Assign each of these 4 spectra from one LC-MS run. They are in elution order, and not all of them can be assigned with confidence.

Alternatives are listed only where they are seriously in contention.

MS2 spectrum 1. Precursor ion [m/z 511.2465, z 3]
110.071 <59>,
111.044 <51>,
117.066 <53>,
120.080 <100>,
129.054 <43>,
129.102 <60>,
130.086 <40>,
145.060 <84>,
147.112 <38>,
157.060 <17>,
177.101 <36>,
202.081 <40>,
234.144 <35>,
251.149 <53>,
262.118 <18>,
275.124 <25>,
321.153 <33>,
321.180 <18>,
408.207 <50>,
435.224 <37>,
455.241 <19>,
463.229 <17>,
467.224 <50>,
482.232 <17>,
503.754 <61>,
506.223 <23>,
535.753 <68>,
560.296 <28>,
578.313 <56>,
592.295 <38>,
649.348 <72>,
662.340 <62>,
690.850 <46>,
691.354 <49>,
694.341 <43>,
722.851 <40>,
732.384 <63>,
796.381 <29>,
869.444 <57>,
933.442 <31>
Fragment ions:
147.112  y1
234.144  y2
408.207  y4
578.313  y6
649.348  y7
796.381  y8
933.442  y9
467.224  y9++
535.753  y10++
592.295  y11++
694.341  y13++
463.229  y13+++
722.851  y14++
482.232  y14+++
145.060  b2
202.081  b3
506.223  b10++
129.102  y1-H2O
130.086  y1-NH3
560.296  y6-H2O
732.384  y8-CH4SO
869.444  y9-CH4SO
435.224  y9-CH4SO++
503.754  y10-CH4SO++
662.340  y13-CH4SO++
690.850  y14-CH4SO++
117.066  a2
251.149  internal LH
262.118  internal GGF
275.124  internal HH
455.241  internal GFLH
110.071  immonium H
120.080  immonium F
691.354  y14-CH4SO++ isotope
Assignment: SGGFLHHM[Oxidation]AGLSSSK
ID confidence: secure
Chemical formula: C65H102N20O21S | Matched intensity: 89% | Source protein: Polymerase delta-interacting protein 3 (POLDIP3, Q9BY77) | Measured neutral mass: 1530.718 Da

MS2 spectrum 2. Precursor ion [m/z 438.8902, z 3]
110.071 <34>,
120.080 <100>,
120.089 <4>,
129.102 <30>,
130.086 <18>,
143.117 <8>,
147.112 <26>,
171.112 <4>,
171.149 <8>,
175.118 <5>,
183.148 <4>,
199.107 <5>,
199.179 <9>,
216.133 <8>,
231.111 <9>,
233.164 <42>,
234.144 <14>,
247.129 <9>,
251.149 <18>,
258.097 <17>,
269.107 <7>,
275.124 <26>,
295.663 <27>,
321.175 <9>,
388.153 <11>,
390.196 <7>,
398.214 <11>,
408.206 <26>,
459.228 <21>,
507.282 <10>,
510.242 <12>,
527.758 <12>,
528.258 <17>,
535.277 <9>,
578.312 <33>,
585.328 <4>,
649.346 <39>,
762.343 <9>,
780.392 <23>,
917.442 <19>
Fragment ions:
147.112  y1
234.144  y2
321.175  y3
408.206  y4
578.312  y6
649.346  y7
780.392  y8
917.442  y9
459.228  y9++
527.758  y10++
398.214  b3
535.277  b4
129.102  y1-H2O
130.086  y1-NH3
216.133  y2-H2O
390.196  y4-H2O
233.164  a2
507.282  a4
143.117  internal GL-CO
171.112  internal GL
247.129  internal HH-CO
251.149  internal LH
269.107  internal HM
275.124  internal HH
110.071  immonium H
120.080  immonium F
Assignment: FLHHMAGLSSSK
ID confidence: secure
Chemical formula: C58H91N17O16S | Matched intensity: 80% | Source protein: Polymerase delta-interacting protein 3 (POLDIP3, Q9BY77) | Measured neutral mass: 1313.649 Da

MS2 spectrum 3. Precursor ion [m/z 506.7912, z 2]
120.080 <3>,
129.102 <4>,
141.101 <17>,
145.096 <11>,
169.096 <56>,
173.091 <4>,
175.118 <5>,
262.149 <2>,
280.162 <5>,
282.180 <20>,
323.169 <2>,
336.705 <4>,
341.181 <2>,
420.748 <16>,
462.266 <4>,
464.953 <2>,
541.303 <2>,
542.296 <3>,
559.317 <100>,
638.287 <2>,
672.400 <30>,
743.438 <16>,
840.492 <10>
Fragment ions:
175.118  y1
462.266  y4
559.317  y5
280.162  y5++
672.400  y6
336.705  y6++
743.438  y7
840.492  y8
420.748  y8++
173.091  b2
341.181  b4
541.303  y5-H2O
542.296  y5-NH3
323.169  b4-H2O
145.096  a2
141.101  internal AP-CO
169.096  internal AP
282.180  internal PAL
Assignment: TAPALPSSIR
ID confidence: secure
Chemical formula: C44H77N13O14 | Matched intensity: 96% | Source protein: Polymerase delta-interacting protein 3 (POLDIP3, Q9BY77) | Measured neutral mass: 1011.568 Da

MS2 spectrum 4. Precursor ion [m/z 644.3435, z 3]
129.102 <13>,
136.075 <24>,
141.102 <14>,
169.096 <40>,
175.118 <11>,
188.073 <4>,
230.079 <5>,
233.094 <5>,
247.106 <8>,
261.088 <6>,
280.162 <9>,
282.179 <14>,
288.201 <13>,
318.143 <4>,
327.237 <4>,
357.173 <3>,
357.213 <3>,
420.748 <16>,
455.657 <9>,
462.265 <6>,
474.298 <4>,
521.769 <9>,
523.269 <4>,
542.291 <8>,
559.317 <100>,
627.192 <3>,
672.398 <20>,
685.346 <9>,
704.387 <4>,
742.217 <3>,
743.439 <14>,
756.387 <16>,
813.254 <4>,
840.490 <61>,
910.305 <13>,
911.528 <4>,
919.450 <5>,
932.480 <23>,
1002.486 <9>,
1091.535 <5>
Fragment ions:
175.118  y1
288.201  y2
462.265  y4
559.317  y5
280.162  y5++
672.398  y6
743.439  y7
840.490  y8
420.748  y8++
911.528  y9
327.237  b3
685.346  b6
756.387  b7
919.450  b8
1091.535  b10
542.291  y5-NH3
1002.486  b9-H2O
141.102  internal AP-CO
169.096  internal AP
282.179  internal PAL
136.075  immonium Y
Assignment: KVVQN[Deamidated]DAYTAPALPSSIR
ID confidence: uncertain
Lower-ranked matches: KVVQ[Deamidated]NDAYTAPALPSSIR [uncertain]
Source protein: Polymerase delta-interacting protein 3 (POLDIP3, Q9BY77) | Measured neutral mass: 1930.009 Da

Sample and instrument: The sample was prepared from Homo sapiens. Fragmentation was done with HCD.